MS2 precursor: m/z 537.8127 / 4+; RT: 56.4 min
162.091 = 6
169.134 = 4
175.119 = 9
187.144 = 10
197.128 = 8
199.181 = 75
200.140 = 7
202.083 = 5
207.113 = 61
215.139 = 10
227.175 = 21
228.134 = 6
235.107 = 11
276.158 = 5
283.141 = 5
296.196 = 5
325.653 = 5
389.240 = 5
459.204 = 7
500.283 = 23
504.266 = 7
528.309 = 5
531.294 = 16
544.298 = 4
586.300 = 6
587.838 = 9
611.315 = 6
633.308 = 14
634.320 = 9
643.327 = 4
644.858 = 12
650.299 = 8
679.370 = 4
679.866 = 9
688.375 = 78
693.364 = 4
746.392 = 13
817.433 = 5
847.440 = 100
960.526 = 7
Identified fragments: 500.283 y5 | 215.139 b2 | 200.140 y2-H2O | 611.315 y6-NH3 | 197.128 b2-H2O | 296.196 b3-H2O | 187.144 a2
Proposed peptide: LTVNGVSLDKVPVVVQPGQAK
ID confidence: tentative, 60%
Apparently also in the isolation window: LITLEDIEK, 2+, precursor 537.31. Ions: 227.175 b2 | 276.158 y2 | 389.240 y3 | 504.266 y4 | 633.308 y5 | 746.392 y6 | 847.440 y7 | 960.526 y8

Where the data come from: The material is from Maribacter sp. MAR_2009_72. Sample details: strain: MAR_2009_72 (DSM 29384); material: cells; medium: HaHa_100V with 0.3 g/L casamino acids; treatment: galactose; dose: 2 g/L; time: harvest at OD600 0.25. For digestion, trypsin was used. Measured on Q Exactive HF (HCD).